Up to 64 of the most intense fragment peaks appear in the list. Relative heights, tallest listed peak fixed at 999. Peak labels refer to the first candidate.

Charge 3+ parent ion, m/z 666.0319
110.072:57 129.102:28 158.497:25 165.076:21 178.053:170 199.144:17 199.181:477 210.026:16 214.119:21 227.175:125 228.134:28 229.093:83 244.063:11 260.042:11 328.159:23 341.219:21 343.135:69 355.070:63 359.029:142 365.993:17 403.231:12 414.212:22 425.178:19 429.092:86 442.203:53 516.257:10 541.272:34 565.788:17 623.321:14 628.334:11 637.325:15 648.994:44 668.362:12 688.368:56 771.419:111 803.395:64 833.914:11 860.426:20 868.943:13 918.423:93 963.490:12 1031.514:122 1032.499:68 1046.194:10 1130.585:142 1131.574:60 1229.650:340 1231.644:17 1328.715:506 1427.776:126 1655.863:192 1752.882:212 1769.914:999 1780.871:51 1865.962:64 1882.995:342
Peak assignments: {"688.368": "y5+", "803.395": "y6+ +D", "918.423": "y7+ +D", "1031.514": "y8+ +I", "516.257": "y8++", "1130.585": "y9+ +V", "565.788": "y9++", "1229.650": "y10+ +V", "1328.715": "y11+ +V", "1427.776": "y12+ +V", "771.419": "y13++ +N", "1655.863": "y14+ +N", "1769.914": "y15+ +N", "1882.995": "y16+ +L", "628.334": "y16+++", "227.175": "b2+ +IL", "341.219": "b3+ +N", "668.362": "b6+ +NNV", "129.102": "y1-H2O+", "1752.882": "y15-NH3+", "1865.962": "y16-NH3+", "199.181": "a2+", "199.144": "int VV", "214.119": "int NV", "228.134": "int LN", "229.093": "int NN", "328.159": "int NNV", "343.135": "int NNN", "414.212": "int QRE", "442.203": "int NNNV"}
Top hit: ILNNNVVVVIDDQQREK (99%)
Mods: none | Theoretical neutral mass: 1995.0749 Da | Intensity explained: 81% | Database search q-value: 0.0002 | Source protein: Cryptic beta-glucoside bgl operon antiterminator (bglG, P11989) | Organism: Escherichia coli | Precursor neutral mass: 1995.074 Da | Residues whose order the peaks leave open: Q13-K17

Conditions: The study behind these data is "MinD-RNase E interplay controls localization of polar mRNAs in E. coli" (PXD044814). The sample material stems from Escherichia coli. Recorded for this sample: strain: chi1488 (minicell-producing); material: minicells (cell poles); extract: anti-GFP pull-down of MS2-GFP-bound RNA, on-bead tryptic digest. The digest was prepared with trypsin. Source instrument: Q Exactive Plus. Processing: isotope clusters collapsed and converted to charge 1; other peaks left as measured.